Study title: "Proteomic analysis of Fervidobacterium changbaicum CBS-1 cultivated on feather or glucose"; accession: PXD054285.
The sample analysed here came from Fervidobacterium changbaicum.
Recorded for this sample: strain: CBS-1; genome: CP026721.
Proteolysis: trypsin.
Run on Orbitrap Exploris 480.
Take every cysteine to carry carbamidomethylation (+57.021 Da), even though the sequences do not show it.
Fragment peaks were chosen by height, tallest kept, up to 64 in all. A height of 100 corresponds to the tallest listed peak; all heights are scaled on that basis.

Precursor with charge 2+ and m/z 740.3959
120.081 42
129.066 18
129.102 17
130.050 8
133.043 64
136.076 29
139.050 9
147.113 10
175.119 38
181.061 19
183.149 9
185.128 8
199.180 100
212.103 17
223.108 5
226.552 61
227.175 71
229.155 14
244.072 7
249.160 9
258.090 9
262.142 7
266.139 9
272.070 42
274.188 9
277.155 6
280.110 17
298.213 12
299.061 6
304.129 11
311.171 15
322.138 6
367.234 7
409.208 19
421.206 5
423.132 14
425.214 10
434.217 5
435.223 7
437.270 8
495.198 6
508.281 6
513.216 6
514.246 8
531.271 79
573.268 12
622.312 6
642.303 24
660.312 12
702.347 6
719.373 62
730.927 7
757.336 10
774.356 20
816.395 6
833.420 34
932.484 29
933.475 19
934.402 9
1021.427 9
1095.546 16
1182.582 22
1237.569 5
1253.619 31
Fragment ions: y1 +K (147.113), y2 +D (262.142), y3 +F (409.208), y4 +V (508.281), y5 +N (622.312), y6 +P (719.373), y7 +N (833.420), y8 +V (932.484), y9 +Y (1095.546), y10 +S (1182.582), y11 +A (1253.619), b2 +LL (227.175), b3 +A (298.213), y1-H2O (129.102), y6-NH3 (702.347), y7-NH3 (816.395), b4-H2O (367.234), a2 (199.180), int. LA (185.128), int. NP (212.103), int. ASY-H2O (304.129), int. VNP (311.171), int. ASY (322.138), int. ASYV (421.206), int. VNPN (425.214), int. LASY (435.223), int. PNVFD (573.268), imm(F) (120.081), imm(Y) (136.076)
Candidate: LLASYVNPNVFDK (0.99)
Chemical formula: C69H106N16O20 | Error: +0.2 ppm | Cleavages seen: 11 of 12 | Taxon: Fervidobacterium changbaicum | Neutral mass: 1478.777 Da